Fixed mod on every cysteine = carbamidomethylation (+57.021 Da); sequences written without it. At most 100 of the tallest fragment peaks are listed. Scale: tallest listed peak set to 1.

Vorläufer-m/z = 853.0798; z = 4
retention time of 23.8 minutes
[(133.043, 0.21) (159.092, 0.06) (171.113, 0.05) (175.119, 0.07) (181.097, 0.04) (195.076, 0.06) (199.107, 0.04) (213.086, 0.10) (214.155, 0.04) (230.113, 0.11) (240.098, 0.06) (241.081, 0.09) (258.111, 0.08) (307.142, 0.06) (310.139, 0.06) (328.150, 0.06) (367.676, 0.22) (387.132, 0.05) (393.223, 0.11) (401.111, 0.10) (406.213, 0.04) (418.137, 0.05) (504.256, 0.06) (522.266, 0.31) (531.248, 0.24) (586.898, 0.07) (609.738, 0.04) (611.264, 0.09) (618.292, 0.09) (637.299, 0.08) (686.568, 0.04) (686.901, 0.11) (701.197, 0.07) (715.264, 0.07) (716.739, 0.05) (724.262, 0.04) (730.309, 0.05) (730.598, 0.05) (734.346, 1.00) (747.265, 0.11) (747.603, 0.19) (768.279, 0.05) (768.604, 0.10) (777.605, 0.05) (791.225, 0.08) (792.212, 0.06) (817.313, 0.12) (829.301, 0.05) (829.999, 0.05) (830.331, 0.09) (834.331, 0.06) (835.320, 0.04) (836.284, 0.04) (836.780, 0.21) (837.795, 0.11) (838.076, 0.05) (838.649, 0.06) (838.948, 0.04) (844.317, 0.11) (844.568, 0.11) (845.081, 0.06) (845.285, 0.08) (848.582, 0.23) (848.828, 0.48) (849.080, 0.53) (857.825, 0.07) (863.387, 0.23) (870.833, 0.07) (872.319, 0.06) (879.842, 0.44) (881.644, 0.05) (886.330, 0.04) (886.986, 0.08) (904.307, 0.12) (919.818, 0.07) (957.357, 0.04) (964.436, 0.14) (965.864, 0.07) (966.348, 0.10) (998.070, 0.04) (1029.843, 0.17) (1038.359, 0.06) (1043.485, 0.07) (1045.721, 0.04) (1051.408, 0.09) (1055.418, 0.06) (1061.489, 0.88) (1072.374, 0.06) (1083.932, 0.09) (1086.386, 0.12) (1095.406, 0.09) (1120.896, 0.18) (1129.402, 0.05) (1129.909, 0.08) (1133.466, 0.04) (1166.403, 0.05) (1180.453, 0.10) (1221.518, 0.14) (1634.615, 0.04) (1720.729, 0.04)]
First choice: QECCCALKGEGWGDPCELCPTEPDEAFR with a calcium ion in place of two protons (+37.947 Da); the site is not settled, 90%
Source protein: Fibrillin-1 (FBN1, P35555)
Organism: Homo sapiens
Peak labels: y1 at 175.119 | y3 at 393.223 | y4 at 522.266 | y5 at 637.299 | y6 at 734.346 | y6^2 at 367.676 | y7 at 863.387 | y8 at 964.436 | y9 at 1061.489 | y9^2 at 531.248 | y10 at 1221.518 | y10^2 at 611.264 | y14 at 1720.729 | y16^2 at 965.864 | y20^2 at 1180.453 | y21^3 at 829.999 | y25^3 at 998.070 | y26^3 at 1051.408 | b2 at 258.111 | b3 at 418.137 | b14^2 at 845.285 | b17^2 at 1038.359 | y4-18 at 504.256 | y9-18 at 1043.485 | y16-17^2 at 957.357 | b2-18 at 240.098 | b2-17 at 241.081 | b3-17 at 401.111 | b6-18 at 791.225 | b6-17 at 792.212 | b7-18 at 904.307 | b10-18^2 at 609.738 | b14-18^2 at 836.284 | b14-17^2 at 836.780 | b17-17^2 at 1029.843 | b18-17^2 at 1086.386 | b19-17^2 at 1166.403 | a2 at 230.113 | parent-18^4 at 848.582 | parent-17^4 at 848.828 | internal-PT-28 at 171.113 | internal-PT-18 at 181.097 | internal-PT at 199.107 | internal-PD at 213.086 | internal-PTE-18 at 310.139 | internal-PTE at 328.150 | internal-PCE at 387.132 | imm. C(cam) at 133.043 | imm. W at 159.092 | y21^3 13C at 830.331 | parent-17^4 13C at 849.080

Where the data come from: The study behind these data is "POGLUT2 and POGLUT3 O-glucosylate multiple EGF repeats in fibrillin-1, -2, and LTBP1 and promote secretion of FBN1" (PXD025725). Source organism: Homo sapiens. Proteins were digested with trypsin. The fragmentation method was HCD, and the measurements were made on Q Exactive.